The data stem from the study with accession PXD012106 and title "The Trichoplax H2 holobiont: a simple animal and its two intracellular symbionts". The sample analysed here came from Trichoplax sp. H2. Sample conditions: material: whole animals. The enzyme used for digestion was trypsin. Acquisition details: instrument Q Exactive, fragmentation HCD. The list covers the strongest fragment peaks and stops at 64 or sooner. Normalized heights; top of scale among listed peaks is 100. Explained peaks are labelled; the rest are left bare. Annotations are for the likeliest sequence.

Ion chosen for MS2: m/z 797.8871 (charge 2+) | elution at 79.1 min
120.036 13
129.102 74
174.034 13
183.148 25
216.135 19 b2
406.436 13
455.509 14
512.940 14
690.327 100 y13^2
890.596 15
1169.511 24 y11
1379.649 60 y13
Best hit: SKPLDSDVYEGSAAR
How sure: 60%
Alternative assignments: another sequence or form [40%]
Measured neutral mass: 1593.760 Da